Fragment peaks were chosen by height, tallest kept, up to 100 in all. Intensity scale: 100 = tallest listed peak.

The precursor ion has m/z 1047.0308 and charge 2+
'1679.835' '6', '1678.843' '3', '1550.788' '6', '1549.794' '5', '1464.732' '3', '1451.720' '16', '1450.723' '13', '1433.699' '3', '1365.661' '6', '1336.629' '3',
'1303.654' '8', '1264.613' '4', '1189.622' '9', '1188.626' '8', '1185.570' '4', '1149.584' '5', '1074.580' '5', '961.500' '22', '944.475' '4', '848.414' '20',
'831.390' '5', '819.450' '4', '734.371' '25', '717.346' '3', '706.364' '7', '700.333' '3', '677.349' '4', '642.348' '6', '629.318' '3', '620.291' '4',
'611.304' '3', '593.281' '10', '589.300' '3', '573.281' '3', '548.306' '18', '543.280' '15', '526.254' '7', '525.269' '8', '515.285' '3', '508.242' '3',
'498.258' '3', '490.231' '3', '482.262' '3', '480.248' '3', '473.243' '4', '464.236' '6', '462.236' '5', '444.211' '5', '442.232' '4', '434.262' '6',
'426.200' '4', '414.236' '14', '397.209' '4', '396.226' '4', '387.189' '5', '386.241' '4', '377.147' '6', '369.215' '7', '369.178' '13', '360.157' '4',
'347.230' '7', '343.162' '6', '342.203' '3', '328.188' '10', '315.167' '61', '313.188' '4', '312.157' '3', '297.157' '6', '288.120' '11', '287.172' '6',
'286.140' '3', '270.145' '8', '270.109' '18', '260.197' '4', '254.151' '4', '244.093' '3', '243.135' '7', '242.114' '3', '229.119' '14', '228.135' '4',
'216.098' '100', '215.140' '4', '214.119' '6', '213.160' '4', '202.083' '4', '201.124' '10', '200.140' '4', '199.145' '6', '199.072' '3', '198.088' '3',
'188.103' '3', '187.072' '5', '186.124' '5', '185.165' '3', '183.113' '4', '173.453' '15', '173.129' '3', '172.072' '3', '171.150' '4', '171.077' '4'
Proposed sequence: TNVVEVFDNILNGENSSLK isolated at M+1 0.90
Modified residues: none | Formula: C90H146N24O33 | Theoretical neutral mass: 2091.0484 Da | Observed mass: 2092.047 Da (M+1 peak) | Residues the ladder does not order: T1-N2, L18-K19
Assigned peaks:
ion	m/z
int(VV-CO)	171.150
int(NG)	172.072
int(SL-CO)	173.129
int(SL-H2O)	183.113
int(NV-CO)	186.124
a2	188.103
b2-H2O	198.088
b2-NH3	199.072
int(VV)	199.145
int(NI-CO)	200.140
int(SL)	201.124
int(NS)	202.083
int(NV)	214.119
b2	216.098
int(NI)	228.135
int(VE)	229.119
int(EN)	244.093
y2	260.197
a3	287.172
b3-H2O	297.157
int(NVV)	313.188
b3	315.167
int(VVE)	328.188
int(DNI)	343.162
y3	347.230
int(FDN)	377.147
a4	386.241
b4-H2O	396.226
b4-NH3	397.209
b4	414.236
y4	434.262
int(NVVE)	442.232
int(FDNI)	490.231
a5	515.285
b5-H2O	525.269
b5-NH3	526.254
b5	543.280
y5	548.306
b6	642.348
y6	677.349
y7-NH3	717.346
y7	734.371
y8-NH3	831.390
y8	848.414
y9-NH3	944.475
y9	961.500
y10	1074.580
y11	1188.626
y11 isotope	1189.622
y12	1303.654
y13-NH3	1433.699
y13	1450.723
y13 isotope	1451.720
y14	1549.794
y14 isotope	1550.788
y15	1678.843
y15 isotope	1679.835
Further peaks fit a co-eluting peptide: DATVLEVTDGC(+57.02)LLIETSEK [z=2] - b2 187.072, b3 288.120, b4 387.189, y4 464.236, y5 593.281, b6 629.318, y6 706.364, y7 819.450, y10 1149.584, y11 1264.613, y12 1365.661, y13 1464.732

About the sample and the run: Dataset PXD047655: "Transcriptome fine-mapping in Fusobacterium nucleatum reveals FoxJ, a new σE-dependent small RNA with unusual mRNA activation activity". The sample under study is from Fusobacterium nucleatum subsp. nucleatum ATCC 23726. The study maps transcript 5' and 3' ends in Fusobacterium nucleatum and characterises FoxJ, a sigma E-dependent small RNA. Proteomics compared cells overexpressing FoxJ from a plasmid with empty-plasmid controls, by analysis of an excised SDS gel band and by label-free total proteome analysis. Sample details: strain: ATCC 23726; material: cells; genome: NZ_CP028109.1. Enzymatic digestion was performed using trypsin. For these measurements the instrument was Orbitrap Fusion and fragmentation was done by HCD.